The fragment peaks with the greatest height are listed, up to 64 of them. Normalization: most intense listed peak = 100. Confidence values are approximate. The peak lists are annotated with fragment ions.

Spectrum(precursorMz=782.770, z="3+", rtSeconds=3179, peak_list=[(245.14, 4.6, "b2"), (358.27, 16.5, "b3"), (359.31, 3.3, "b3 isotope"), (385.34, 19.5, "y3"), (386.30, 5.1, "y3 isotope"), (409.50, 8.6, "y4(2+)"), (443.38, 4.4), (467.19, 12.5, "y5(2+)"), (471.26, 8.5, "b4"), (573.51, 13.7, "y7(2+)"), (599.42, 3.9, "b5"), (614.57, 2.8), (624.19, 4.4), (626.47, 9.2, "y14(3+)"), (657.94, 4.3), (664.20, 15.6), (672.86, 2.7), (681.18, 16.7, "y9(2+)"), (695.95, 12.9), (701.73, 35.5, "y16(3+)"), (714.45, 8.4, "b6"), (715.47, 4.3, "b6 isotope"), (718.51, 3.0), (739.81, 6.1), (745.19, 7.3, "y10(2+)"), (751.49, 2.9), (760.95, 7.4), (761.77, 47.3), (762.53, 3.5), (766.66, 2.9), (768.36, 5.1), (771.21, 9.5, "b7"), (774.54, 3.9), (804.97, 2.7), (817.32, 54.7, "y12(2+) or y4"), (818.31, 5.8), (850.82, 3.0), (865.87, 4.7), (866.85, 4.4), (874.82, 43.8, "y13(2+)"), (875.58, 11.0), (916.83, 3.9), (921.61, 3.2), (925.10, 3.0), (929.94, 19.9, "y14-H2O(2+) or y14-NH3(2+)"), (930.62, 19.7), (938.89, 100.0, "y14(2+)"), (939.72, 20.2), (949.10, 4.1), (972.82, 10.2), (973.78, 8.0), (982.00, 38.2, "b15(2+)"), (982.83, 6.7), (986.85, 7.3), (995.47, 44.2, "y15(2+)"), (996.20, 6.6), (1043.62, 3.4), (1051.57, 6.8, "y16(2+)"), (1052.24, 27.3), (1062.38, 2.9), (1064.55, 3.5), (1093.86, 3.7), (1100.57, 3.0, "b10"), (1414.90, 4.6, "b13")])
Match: MILIQDGSQNTNVDK[+304.2071]PLR
Chance of being right: 0.99
Formula: C94[13C]7H173N27[15N]2O32S; Calculated mass: 2345.2698 Da; From protein: Far upstream element-binding protein 2 (KHSRP, Q92945); Species: Homo sapiens; Observed mass: 2345.288 Da

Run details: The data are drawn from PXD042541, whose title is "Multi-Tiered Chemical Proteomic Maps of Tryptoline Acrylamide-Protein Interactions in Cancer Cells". This sample is of Homo sapiens origin. Sample conditions: strain: Ramos; material: cells. Enzymatic digestion was performed using trypsin. Spectra were acquired by CID fragmentation. Low-resolution MS/MS; allow 0.5 m/z on fragment masses.